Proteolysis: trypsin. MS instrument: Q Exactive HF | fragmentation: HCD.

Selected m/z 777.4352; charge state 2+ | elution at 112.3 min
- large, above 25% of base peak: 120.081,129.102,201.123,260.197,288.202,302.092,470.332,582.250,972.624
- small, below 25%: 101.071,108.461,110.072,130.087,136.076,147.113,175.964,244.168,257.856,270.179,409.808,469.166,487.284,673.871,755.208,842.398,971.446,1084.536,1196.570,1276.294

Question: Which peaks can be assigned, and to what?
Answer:
147.113 y1
260.197 y2
470.332 y4
972.624 y8
469.166 b4
582.250 b5
842.398 b7
971.446 b8
1084.536 b9
129.102 y1-H2O
130.087 y1-NH3
110.072 imm H
120.081 imm F

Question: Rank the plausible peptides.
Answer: DTDHLFIELPLLK
Assignment confidence: 0.99

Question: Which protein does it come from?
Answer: Methionine--tRNA ligase, cytoplasmic (At4g13780, Q9SVN5), residues 201 to 213; the same sequence is also encoded elsewhere (other genes: 4).

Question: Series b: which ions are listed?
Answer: b4, b5, b7, b8 and b9.

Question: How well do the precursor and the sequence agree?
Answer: Calculation gives m/z 777.4323, hence an error of +3.7 ppm.